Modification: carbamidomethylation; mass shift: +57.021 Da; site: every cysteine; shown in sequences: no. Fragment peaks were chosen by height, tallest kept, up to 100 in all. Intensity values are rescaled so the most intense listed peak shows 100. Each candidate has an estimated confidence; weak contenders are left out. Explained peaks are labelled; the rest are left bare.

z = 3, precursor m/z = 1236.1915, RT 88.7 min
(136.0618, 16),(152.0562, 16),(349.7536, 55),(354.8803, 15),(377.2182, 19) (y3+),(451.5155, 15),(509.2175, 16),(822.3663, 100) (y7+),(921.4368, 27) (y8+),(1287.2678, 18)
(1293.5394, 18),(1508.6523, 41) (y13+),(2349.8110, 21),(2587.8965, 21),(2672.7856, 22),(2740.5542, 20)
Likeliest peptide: TSDPSAAVNHVS[Phospho]STTSLGENYEDDDLVNSDEVMK
Estimated confidence: very weak
Competing matches: TSDPS[Phospho]AAVNHVSSTTSLGENYEDDDLVNSDEVMK [very weak]; TSDPSAAVNHVSSTTS[Phospho]LGENYEDDDLVNSDEVMK [very weak]; TSDPSAAVNHVSS[Phospho]TTSLGENYEDDDLVNSDEVMK [very weak]
Neutral mass: 3705.553 Da

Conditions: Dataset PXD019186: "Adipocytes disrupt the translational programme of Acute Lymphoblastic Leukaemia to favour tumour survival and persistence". The sample originates from Homo sapiens. The study asks how bone marrow adipocytes change the signalling of acute lymphoblastic leukaemia cells. Nalm-6 cells were co-cultured with 3T3-L1 adipocytes or pre-adipocytes for 24 or 72 h, then profiled by label-free phosphoproteomics. There were two biological replicates per condition, each injected twice. For digestion, trypsin was used. The data come from Q Exactive.